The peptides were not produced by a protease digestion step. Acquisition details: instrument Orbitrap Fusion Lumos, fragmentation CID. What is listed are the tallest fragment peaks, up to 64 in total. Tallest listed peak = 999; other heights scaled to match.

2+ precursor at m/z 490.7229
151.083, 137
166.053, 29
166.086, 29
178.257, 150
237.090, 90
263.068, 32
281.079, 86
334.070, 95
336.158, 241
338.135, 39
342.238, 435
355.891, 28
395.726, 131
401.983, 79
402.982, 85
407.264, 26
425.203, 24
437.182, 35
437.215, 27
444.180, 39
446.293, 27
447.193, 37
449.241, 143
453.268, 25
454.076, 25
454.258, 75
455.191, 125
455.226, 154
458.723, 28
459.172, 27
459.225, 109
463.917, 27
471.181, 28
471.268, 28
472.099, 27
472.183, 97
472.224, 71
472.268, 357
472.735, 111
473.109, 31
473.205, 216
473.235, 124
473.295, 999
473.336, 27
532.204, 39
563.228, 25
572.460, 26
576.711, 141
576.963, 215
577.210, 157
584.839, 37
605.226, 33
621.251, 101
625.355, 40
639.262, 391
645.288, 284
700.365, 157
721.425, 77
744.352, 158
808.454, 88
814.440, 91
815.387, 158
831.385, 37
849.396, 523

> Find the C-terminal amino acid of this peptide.
The residue is methionine (M).

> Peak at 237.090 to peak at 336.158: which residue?
It works out to 99.068, which fits valine (V) (residue mass 99.068).

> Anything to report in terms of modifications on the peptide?
Yes. To be listed: oxidation on M9.

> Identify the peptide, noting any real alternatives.
GPDDFIVAM[Oxidation] 98%

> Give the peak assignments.
166.053,y1
237.090,y2
336.158,y3
449.241,y4
458.723,prec-CH4SO^2
532.204,b5
645.288,b6
744.352,b7
815.387,b8